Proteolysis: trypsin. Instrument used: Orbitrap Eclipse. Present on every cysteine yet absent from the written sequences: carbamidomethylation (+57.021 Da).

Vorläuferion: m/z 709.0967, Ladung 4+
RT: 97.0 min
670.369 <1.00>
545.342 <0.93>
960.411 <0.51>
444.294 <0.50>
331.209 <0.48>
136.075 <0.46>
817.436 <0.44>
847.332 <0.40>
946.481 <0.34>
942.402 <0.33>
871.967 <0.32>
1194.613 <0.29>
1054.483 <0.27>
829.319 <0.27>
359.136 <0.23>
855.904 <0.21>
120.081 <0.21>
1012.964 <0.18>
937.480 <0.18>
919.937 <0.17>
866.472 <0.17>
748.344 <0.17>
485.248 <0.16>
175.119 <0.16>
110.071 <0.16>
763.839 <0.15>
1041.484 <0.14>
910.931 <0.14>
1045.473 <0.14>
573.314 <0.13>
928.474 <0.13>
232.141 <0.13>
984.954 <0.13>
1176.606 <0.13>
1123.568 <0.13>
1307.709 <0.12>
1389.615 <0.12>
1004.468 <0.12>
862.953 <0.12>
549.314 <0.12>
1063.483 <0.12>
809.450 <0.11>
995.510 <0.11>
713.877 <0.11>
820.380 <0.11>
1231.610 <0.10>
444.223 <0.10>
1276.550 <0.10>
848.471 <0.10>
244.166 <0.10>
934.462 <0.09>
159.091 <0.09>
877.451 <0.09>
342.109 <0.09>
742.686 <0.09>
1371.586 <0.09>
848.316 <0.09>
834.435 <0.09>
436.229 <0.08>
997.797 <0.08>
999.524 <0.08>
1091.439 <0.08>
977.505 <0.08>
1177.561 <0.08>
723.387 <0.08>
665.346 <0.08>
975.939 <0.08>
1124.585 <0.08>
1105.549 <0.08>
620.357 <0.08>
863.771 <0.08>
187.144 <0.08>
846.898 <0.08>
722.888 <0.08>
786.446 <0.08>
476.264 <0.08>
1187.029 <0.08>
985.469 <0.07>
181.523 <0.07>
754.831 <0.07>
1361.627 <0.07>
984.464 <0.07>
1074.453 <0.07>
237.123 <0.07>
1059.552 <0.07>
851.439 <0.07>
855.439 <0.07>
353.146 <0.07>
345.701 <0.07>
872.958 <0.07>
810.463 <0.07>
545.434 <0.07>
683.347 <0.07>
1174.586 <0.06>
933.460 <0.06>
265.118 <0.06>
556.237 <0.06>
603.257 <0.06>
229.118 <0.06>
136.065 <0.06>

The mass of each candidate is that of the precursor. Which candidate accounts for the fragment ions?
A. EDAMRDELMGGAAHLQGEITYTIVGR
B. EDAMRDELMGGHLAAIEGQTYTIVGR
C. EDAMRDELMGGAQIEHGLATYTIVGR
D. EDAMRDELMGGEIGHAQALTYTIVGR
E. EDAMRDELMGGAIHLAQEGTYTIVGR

The peptide is EDAMRDELMGGAIHLAQEGTYTIVGR (E).

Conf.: 99%
What each peak is: {"110.071": "immonium H", "136.075": "immonium Y", "175.119": "y1", "232.141": "y2", "237.123": "internal TY-CO", "265.118": "internal TY", "331.209": "y3", "345.701": "y6-H2O^2", "444.294": "y4", "545.342": "y5", "603.257": "b5", "713.877": "y13-H2O^2", "722.888": "y13^2", "723.387": "y13^2+i", "754.831": "b14-H2O^2", "763.839": "b14^2", "809.450": "y7", "820.380": "b15^2", "829.319": "b7-H2O", "834.435": "y16-H2O^2", "846.898": "b16-H2O^2", "847.332": "b7", "848.471": "y8-H2O", "855.904": "b16^2", "862.953": "y17-H2O^2", "863.771": "y24^3", "866.472": "y8", "871.967": "y17^2", "910.931": "b17-H2O^2", "919.937": "b17^2", "928.474": "y18-H2O^2", "937.480": "y18^2", "942.402": "b8-H2O", "960.411": "b8", "975.939": "b18-NH3^2", "977.505": "y9-H2O", "984.464": "b18^2", "995.510": "y9", "1004.468": "b19-NH3^2", "1012.964": "b19^2", "1054.483": "b20-H2O^2", "1063.483": "b20^2", "1091.439": "b9", "1105.549": "y10-H2O", "1123.568": "y10", "1176.606": "y11-H2O", "1187.029": "b22-NH3^2", "1194.613": "y11", "1276.550": "b12", "1307.709": "y12", "1361.627": "a13", "1371.586": "b13-H2O", "1389.615": "b13"}